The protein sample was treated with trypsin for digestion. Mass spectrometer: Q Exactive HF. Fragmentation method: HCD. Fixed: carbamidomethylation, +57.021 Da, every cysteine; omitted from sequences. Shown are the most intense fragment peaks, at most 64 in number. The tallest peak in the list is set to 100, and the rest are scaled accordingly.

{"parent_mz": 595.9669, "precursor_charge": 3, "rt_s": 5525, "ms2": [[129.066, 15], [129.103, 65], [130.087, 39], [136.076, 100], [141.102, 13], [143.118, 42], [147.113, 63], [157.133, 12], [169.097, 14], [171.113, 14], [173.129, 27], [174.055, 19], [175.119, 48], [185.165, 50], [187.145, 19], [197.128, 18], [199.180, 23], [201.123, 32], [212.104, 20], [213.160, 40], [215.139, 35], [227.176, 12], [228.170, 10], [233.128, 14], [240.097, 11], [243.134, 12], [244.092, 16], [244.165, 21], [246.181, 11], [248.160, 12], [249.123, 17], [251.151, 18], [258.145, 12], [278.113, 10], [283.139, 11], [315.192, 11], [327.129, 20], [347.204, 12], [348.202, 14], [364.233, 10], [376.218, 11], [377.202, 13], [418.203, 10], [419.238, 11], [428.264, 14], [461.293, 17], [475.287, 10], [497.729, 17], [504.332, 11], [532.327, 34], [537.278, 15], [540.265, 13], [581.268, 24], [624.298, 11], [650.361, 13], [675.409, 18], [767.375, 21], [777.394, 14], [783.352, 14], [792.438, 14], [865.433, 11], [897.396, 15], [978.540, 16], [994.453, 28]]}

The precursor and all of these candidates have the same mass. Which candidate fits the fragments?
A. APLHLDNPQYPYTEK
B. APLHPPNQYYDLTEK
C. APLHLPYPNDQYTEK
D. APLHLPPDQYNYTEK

C, that is, APLHLPYPNDQYTEK. How many b and y ions match? 6 for A, 4 for B, 12 for C and 7 for D.

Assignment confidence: very strong
Fragment annotation: y1-H2O = 129.103 | y1-NH3 = 130.087 | imm(Y) = 136.076 | a2 = 141.102 | y1 = 147.113 | b2 = 169.097 | y2-H2O = 258.145 | b6++ = 315.192 | int. PND = 327.129 | int. PLH = 348.202 | int. LHL = 364.233 | y3 = 377.202 | b4 = 419.238 | y8++ = 497.729 | a5 = 504.332 | b5 = 532.327 | y4 = 540.265 | y6 = 783.352 | b7 = 792.438 | y7 = 897.396 | y8 = 994.453